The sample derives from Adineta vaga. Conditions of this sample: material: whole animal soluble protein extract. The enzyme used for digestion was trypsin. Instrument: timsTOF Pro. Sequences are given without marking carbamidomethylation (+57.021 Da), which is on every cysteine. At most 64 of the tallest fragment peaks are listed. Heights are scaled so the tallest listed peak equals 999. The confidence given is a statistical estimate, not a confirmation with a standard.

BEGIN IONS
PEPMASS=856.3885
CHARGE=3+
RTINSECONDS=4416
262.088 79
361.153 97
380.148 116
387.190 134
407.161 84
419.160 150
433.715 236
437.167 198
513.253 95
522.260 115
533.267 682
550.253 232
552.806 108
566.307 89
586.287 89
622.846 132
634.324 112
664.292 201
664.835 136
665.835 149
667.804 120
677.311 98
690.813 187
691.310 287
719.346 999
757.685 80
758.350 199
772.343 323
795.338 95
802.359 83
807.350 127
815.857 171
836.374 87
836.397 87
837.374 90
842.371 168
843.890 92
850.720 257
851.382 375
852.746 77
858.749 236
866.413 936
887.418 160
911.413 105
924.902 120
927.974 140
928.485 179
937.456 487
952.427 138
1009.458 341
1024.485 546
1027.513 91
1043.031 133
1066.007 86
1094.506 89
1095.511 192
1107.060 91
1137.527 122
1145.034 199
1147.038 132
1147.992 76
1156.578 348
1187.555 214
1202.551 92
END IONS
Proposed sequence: YDTGINMDKVNEYSAFWEQTR
Reliability: 0.99
Modifications: none
Molecular formula: C113H163N29O38S
Matched intensity: 67%
Bonds covered: 14 of 20
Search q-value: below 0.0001
Precursor neutral mass: 2566.144 Da
Peak labels: 533.267: y4, 719.346: y5, 866.413: y6, 433.715: y6^2, 937.456: y7, 1024.485: y8, 1187.555: y9, 952.427: y15^2, 1009.458: y16^2, 1066.007: y17^2, 1094.506: y18^2, 1145.034: y19^2, 1202.551: y20^2, 380.148: b3, 437.167: b4, 550.253: b5, 664.292: b6, 795.338: b7, 1137.527: b10, 690.813: b12^2, 772.343: b13^2, 815.857: b14^2, 851.382: b15^2, 924.902: b16^2, 419.160: b4-18, 807.350: b14-17^2, 842.371: b15-18^2, 522.260: a5, 850.720: prec-17^3, 387.190: internal DTGI, 691.310: b12^2 iso1